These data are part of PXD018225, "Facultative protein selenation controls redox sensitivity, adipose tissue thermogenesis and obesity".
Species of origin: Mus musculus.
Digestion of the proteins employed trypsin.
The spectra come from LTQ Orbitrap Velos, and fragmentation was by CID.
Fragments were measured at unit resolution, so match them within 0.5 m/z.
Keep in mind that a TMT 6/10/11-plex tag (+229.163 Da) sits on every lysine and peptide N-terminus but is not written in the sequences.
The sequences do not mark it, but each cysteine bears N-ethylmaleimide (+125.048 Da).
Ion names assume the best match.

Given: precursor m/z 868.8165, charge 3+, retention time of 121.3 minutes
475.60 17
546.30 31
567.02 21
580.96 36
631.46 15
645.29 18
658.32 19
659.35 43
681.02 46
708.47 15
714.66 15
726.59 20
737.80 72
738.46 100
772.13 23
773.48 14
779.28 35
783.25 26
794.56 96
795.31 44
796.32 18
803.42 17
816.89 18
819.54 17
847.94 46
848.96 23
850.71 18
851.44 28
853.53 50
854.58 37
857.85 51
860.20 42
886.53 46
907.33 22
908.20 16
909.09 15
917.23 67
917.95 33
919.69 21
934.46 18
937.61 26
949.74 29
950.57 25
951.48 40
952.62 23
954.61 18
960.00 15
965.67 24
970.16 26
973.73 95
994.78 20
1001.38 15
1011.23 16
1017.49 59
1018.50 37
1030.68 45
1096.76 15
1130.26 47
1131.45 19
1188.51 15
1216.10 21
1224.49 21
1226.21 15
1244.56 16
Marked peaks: 546.30 is y5 | 659.35 is y6 | 886.53 is y8 | 1017.49 is y9 | 1244.56 is y11 | 658.32 is y12^2 | 779.28 is y14^2 | 580.96 is b6^2 | 645.29 is b7^2 | 681.02 is b8^2 | 737.80 is b9^2 | 794.56 is b10^2 | 860.20 is b11^2 | 917.23 is b12^2 | 973.73 is b13^2 | 1130.26 is b16^2 | 1018.50 is y9 iso1
Best hit: EKFSPLT(+27.99)ANLMNLLAENGR - 80%; else EKFS(+27.99)PLTANLMNLLAENGR - 5%
Taxon: Mus musculus